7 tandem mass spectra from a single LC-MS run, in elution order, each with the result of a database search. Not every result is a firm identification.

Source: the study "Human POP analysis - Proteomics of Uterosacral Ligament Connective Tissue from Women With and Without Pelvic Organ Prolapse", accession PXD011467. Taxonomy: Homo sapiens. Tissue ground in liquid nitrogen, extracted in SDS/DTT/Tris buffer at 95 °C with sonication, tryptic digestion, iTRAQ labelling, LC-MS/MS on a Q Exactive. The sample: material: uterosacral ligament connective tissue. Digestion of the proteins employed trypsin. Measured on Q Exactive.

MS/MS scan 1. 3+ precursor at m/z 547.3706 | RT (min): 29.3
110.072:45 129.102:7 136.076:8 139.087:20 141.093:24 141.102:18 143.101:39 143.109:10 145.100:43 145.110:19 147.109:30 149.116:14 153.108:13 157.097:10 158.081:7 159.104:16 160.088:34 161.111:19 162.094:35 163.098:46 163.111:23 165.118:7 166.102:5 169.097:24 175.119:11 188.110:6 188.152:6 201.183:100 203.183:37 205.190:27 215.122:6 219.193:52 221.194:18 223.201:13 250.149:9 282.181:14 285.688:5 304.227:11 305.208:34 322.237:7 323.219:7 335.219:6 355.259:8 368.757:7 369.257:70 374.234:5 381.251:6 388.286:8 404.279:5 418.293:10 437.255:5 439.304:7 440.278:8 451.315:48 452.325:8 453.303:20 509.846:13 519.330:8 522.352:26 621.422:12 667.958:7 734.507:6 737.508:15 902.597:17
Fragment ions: b1 2+ = 369.257, y1 = 451.315, y2 = 522.352, b3 2+ = 453.303, y6 = 902.597, b1 = 737.508, b4 2+ = 509.846, y3 = 621.422, y4 = 734.507
Match: [iTRAQ8plex]-K[iTRAQ8plex]PALVAK[iTRAQ8plex] via the M+1 peak [98%]
Mods: an iTRAQ 8-plex tag on the N-terminus, an iTRAQ 8-plex tag on K1 and an iTRAQ 8-plex tag on K7
Bond coverage: 5 of 6
Stretches of unproven order: P2-A3

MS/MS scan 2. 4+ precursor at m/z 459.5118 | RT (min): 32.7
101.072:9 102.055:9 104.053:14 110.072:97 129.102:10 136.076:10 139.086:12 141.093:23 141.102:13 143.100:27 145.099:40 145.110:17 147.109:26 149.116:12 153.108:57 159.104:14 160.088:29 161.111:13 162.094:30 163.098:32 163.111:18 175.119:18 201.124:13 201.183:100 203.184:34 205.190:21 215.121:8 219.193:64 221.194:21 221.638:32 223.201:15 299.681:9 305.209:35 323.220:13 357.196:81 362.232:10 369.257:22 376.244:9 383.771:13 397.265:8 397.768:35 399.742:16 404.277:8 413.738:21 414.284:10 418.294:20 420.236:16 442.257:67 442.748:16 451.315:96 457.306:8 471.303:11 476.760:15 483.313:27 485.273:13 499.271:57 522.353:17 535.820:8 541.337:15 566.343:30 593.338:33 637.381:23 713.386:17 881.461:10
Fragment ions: imm(H) = 110.072, y1 = 451.315, b4 2+ = 357.196, b7 2+ = 499.271, intact tag = 305.209, b1 2+ = 221.638, y2 = 566.343, y3 = 637.381, b5 2+ = 413.738, b4 = 713.386, b2 = 541.337, b3 2+ = 299.681
Match: [iTRAQ8plex]-HVGDLGNVTADK[iTRAQ8plex] via the M+1 peak [99%]
Mods: an iTRAQ 8-plex tag on the N-terminus and an iTRAQ 8-plex tag on K12
Bond coverage: 9 of 11
Organism: Homo sapiens
Stretches of unproven order: G6-N7, V8-T9

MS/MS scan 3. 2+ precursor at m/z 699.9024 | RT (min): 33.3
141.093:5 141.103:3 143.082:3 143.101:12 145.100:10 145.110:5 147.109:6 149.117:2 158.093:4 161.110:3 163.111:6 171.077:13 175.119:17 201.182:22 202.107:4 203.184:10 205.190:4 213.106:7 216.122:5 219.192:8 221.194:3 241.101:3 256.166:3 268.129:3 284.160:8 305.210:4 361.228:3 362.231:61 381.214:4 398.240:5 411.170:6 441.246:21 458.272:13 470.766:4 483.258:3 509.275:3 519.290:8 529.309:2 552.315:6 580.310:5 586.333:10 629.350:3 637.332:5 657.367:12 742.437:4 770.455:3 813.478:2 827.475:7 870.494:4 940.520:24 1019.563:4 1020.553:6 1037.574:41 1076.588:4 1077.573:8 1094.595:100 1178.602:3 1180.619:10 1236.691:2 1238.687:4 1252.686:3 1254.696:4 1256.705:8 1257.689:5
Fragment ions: b1 = 362.231, y11 = 1037.574, y10 = 940.520, y4-NH3 = 441.246, y1 = 175.119, y4 = 458.272, int(P[Oxidation]G) = 171.077, y7 = 657.367, y6 = 586.333, int(P[Oxidation]GL) = 284.160, y11 2+ = 519.290, y9 = 827.475, y11-NH3 = 1020.553, y1-NH3 = 158.093, b7 = 870.494, int(PP[Oxidation]GL) = 381.214, y10 2+ = 470.766, b5 = 742.437, y8 = 770.455, int(P[Oxidation]G-CO) = 143.082, int(P[Oxidation]GLAGA) = 483.258, b4 = 629.350, int(PP[Oxidation]G) = 268.129, int(PP[Oxidation]GLAG) = 509.275, b6 = 813.478, y5 = 529.309
Match: [iTRAQ8plex]-GPP[Oxidation]GLAGAP[Oxidation]GLR [75%]; something else [25%]

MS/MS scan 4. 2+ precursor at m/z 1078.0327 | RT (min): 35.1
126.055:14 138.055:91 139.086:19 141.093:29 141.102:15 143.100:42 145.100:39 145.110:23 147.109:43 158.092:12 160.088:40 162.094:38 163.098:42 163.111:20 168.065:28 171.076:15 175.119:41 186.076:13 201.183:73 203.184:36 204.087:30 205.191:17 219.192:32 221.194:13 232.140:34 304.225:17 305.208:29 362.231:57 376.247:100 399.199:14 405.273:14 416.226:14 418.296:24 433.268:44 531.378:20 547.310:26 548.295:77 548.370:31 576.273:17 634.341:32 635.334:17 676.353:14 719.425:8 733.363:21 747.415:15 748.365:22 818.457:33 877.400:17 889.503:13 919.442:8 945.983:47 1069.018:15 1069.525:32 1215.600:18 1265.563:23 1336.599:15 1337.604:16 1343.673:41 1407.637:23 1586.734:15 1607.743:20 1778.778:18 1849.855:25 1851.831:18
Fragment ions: b1 = 376.247, b2 = 433.268, y1 = 175.119, y2 = 232.140, b6 = 818.457, precursor-NH3 2+ isotope = 1069.525, b4 = 634.341, b3 = 547.310, y15 = 1407.637, y13 = 1265.563, y8 = 748.365, y17 = 1607.743, y9 = 877.400, y6 = 576.273, y14 isotope = 1337.604, precursor-NH3 2+ = 1069.018, y14 = 1336.599, a2 = 405.273, b7 = 889.503, y1-NH3 = 158.092
Match: [iTRAQ8plex]-AGNSLAASTAEETAGSAQ[Deamidated]GR via the M+1 peak [90%]
Mods: an iTRAQ 8-plex tag on the N-terminus and deamidation on Q18
Bond coverage: 12 of 19
Organism: Homo sapiens
Stretches of unproven order: S8-E11, T13-A14, G15-Q18

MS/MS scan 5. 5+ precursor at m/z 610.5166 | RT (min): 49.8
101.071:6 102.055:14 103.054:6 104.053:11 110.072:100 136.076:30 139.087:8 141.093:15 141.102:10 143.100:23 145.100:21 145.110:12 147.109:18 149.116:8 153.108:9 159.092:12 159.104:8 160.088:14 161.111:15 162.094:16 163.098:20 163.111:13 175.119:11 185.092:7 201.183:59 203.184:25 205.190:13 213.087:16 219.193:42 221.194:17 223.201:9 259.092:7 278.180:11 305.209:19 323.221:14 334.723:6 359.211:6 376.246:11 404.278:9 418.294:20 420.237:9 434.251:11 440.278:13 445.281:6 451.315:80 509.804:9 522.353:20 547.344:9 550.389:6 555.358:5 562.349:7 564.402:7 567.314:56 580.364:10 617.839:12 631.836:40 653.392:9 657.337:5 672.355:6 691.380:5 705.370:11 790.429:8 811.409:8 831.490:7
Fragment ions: imm(H) = 110.072, y1 = 451.315, b7 2+ = 567.314, b8 2+ = 631.836, b1 = 418.294, y2 = 522.353, intact tag = 305.209, imm(E) = 102.055, b9 2+ = 705.370, imm(M) = 104.053, y3 = 653.392, b6 2+ = 509.804, b11 2+ = 811.409, b5 2+ = 445.281, y9 2+ = 657.337
Match: [iTRAQ8plex]-LRFPAEDEFPDLSAHNNHMAK[iTRAQ8plex] via the M+1 peak [95%]
Mods: an iTRAQ 8-plex tag on the N-terminus and an iTRAQ 8-plex tag on K21
Bond coverage: 11 of 20
Organism: Homo sapiens
Stretches of unproven order: R2-A5, P10-D11, S13-H18

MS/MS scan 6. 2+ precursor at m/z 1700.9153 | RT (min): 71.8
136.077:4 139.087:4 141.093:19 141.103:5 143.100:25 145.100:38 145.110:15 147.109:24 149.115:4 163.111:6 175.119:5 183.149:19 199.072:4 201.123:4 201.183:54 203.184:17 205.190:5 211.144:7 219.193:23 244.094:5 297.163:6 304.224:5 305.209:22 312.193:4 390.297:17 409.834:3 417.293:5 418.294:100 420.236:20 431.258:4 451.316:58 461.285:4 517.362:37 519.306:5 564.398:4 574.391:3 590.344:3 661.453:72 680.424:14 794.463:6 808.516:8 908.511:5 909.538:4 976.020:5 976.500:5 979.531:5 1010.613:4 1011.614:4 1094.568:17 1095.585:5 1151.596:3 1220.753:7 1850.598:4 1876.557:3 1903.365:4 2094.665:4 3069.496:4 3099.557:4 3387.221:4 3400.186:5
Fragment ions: b1 = 418.294, y3 = 661.453, y1 = 451.316, b2 = 517.362, intact tag = 305.209, int(PI-CO) = 183.149, b7 = 1094.568, a1 = 390.297, b3 = 680.424, y4 = 808.516, int(PI) = 211.144, y8 = 1220.753, b4 = 794.463, b6 = 979.531, int(NE) = 244.094, b5 = 908.511, y6 isotope = 1011.614, int(PIT) = 312.193, y2 = 564.398, y6 = 1010.613, imm(Y) = 136.077, b8 = 1151.596
Match: [iTRAQ8plex]-IVYNNADGTEINEVEVDPITTFPLK[iTRAQ8plex] via the M+1 peak [95%]
Mods: an iTRAQ 8-plex tag on the N-terminus and an iTRAQ 8-plex tag on K25
Bond coverage: 14 of 24
Organism: Homo sapiens
Stretches of unproven order: T9-D17, P18-I19

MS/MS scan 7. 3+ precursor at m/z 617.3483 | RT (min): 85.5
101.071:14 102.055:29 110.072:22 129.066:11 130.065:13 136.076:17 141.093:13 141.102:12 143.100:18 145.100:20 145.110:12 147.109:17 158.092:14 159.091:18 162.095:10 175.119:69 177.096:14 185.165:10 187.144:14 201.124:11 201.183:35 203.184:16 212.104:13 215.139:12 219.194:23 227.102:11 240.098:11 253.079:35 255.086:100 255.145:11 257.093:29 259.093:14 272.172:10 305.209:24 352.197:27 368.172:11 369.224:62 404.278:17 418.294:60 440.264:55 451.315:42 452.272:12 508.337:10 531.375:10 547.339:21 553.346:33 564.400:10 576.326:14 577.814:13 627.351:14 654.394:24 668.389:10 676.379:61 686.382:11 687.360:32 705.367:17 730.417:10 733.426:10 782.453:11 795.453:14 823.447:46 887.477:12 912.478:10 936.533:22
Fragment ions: y1 = 175.119, y3 = 369.224, b3 = 676.379, b1 = 418.294, y4 = 440.264, b4 = 823.447, y5 = 553.346, imm(E) = 102.055, y3-NH3 = 352.197, y6 = 654.394, b5 = 936.533, b2 = 547.339, imm(Q) = 101.071, y1-NH3 = 158.092, a4 = 795.453, y10-NH3 2+ = 577.814, y7 = 782.453, y2-NH3 = 255.145, y2 = 272.172
Match: [iTRAQ8plex]-IEEFLEQTLAPPR via the M+3 peak [99%]
Mods: an iTRAQ 8-plex tag on the N-terminus
Bond coverage: 12 of 12
Organism: Homo sapiens
Stretches of unproven order: none